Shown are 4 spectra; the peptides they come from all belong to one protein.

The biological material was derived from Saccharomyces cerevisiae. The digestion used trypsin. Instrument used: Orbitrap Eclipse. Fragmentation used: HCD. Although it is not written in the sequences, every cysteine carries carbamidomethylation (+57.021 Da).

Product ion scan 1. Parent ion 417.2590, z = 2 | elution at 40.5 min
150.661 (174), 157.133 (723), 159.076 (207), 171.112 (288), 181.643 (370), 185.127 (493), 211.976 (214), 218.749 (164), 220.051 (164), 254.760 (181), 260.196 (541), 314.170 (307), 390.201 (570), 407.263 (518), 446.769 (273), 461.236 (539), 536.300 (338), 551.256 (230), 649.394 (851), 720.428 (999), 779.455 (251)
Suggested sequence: IAIEFIK (very high, 99%)
Fragment matches: y2 = 260.196 | y3 = 407.263 | y4 = 536.300 | y5 = 649.394 | y6 = 720.428 | b2 = 185.127 | a2 = 157.133 | int. AIE = 314.170 | int. IEF = 390.201 | int. AIEF = 461.236

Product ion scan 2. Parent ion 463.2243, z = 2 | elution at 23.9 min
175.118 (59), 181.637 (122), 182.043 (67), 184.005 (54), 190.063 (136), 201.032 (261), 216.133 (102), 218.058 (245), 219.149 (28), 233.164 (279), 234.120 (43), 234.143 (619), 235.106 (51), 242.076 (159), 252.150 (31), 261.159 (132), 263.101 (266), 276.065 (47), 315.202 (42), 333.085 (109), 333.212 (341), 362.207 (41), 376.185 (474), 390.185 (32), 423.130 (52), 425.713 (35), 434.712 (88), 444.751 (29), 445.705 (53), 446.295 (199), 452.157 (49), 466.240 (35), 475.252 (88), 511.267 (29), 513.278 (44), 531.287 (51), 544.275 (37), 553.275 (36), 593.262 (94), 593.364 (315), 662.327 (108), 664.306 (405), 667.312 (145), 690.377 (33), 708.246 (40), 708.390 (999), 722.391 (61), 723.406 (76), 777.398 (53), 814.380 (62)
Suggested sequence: GCDFLVSK (very high, 99%)
Fragment matches: y2 = 234.143 | y3 = 333.212 | y4 = 446.295 | y5 = 593.364 | y6 = 708.390 | y7++ = 434.712 | b2 = 218.058 | b3 = 333.085 | y2-H2O = 216.133 | y3-H2O = 315.202 | y6-H2O = 690.377 | y7-H2O++ = 425.713 | a2 = 190.063 | int. FL-CO = 233.164 | int. DF-CO = 235.106 | int. FL = 261.159 | int. DF = 263.101 | int. CD = 276.065 | int. DFL = 376.185 | int. CDF = 423.130 | int. DFLV = 475.252

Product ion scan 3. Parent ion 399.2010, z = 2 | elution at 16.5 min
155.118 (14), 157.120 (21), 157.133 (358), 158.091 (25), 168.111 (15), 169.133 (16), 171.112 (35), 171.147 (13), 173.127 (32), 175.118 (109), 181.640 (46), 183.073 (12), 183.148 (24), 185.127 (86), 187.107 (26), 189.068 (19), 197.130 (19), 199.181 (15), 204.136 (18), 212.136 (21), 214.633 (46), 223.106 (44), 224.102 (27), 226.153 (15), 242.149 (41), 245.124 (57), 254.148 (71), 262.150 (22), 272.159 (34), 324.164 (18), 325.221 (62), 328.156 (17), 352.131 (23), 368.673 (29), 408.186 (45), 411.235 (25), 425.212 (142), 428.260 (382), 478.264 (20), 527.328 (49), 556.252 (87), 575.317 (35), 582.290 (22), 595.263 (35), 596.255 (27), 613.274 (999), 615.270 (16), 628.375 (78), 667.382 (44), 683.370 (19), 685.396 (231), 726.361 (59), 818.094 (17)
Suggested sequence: ALGMYSR (very high, 99%)
Fragment matches: y1 = 175.118 | y2 = 262.150 | y3 = 425.212 | y4 = 556.252 | y5 = 613.274 | y6 = 726.361 | b2 = 185.127 | b3 = 242.149 | y1-NH3 = 158.091 | y2-NH3 = 245.124 | y3-NH3 = 408.186 | y5-H2O = 595.263 | a2 = 157.133 | int. LG = 171.112 | int. GM = 189.068 | int. GMY = 352.131

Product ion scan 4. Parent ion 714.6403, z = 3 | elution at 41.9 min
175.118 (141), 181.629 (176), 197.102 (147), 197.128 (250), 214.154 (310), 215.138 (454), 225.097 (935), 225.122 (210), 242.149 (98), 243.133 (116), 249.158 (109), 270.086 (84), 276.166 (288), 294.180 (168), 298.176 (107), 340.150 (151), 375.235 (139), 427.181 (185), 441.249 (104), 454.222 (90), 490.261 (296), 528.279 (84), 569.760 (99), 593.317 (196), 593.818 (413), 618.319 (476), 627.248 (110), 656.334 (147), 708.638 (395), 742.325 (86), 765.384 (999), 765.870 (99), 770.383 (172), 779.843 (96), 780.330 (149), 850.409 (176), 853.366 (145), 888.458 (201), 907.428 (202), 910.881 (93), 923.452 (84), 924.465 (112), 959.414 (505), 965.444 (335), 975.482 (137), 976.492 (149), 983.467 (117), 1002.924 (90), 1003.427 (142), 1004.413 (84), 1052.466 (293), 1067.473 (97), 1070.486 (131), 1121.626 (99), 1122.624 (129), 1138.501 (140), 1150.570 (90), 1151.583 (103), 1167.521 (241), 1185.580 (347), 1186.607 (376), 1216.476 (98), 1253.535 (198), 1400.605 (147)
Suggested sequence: HSPDFSAFDACHNGASFFK (very high, 99%)
Fragment matches: y2 = 294.180 | y3 = 441.249 | y4 = 528.279 | y6 = 656.334 | y7 = 770.383 | y8 = 907.428 | y8++ = 454.222 | y9 = 1067.473 | y10 = 1138.501 | y10++ = 569.760 | y11 = 1253.535 | y12 = 1400.605 | y14++ = 779.843 | y15++ = 853.366 | y16++ = 910.881 | y17++ = 959.414 | y18++ = 1002.924 | b2 = 225.097 | b7 = 742.325 | b9 = 1004.413 | a2 = 197.102 | prec-H2O+++ = 708.638 | y18++ 13C = 1003.427

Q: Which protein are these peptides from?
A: Lanosterol synthase ERG7 (ERG7, P38604).

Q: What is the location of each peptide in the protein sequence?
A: HSPDFSAFDACHNGASFFK (67-85), IAIEFIK (568-574), GCDFLVSK (618-625), ALGMYSR (718-724).

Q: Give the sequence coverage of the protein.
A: 41 of 731 residues, which is 6%.